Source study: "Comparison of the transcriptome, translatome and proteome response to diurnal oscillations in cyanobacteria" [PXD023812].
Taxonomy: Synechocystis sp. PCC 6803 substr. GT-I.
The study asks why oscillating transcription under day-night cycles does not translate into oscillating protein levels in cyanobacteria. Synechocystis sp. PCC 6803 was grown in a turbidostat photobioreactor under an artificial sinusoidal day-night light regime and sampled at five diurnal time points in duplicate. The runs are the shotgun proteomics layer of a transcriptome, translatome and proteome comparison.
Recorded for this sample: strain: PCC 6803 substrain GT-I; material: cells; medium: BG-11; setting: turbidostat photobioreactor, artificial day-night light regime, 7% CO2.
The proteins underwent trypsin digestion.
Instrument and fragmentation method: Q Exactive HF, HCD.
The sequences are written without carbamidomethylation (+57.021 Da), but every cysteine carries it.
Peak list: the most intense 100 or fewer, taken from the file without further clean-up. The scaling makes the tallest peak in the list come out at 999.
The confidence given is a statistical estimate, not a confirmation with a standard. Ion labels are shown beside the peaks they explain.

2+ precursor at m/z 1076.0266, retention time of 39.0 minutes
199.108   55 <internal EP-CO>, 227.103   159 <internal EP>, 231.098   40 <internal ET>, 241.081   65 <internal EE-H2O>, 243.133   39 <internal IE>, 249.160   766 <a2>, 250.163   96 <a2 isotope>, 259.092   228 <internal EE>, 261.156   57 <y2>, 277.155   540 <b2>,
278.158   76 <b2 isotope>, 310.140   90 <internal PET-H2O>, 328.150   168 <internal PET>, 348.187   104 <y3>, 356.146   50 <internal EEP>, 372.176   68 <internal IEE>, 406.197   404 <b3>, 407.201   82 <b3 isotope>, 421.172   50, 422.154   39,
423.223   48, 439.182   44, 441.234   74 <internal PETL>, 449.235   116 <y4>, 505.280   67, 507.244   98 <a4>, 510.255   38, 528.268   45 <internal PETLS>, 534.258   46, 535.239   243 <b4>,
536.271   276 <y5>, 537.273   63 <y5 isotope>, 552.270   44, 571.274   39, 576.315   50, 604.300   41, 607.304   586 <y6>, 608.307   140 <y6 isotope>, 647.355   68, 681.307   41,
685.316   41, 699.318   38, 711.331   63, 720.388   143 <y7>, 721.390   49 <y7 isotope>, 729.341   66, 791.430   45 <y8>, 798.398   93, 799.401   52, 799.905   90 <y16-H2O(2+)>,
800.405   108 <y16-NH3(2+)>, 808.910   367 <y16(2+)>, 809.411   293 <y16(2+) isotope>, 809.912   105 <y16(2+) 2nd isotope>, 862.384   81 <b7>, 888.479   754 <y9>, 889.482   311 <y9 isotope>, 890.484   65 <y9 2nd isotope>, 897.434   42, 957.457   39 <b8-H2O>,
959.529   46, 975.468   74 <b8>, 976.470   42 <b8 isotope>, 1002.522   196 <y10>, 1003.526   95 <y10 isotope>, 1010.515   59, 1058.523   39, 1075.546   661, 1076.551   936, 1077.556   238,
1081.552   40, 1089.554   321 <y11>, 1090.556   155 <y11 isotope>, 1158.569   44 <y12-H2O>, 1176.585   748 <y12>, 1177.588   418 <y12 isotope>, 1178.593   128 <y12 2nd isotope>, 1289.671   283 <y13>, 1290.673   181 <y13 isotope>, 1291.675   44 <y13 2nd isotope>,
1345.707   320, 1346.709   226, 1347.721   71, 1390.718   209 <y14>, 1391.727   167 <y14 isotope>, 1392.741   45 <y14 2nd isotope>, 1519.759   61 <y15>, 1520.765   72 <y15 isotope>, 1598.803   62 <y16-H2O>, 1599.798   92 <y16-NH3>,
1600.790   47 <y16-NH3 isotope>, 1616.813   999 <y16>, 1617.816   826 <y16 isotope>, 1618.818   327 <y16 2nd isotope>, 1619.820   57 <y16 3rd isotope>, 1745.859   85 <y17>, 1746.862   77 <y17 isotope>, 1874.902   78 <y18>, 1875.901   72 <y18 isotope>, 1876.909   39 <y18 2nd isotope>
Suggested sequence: YIEEPETLSSNPAIASTSNK [almost certain, 99%]
Modified residues: none
Elemental formula: C92H147N23O36
Monoisotopic mass: 2150.0379 Da
Explained intensity: 78%
Order taken from the database: Y1-I2, N19-K20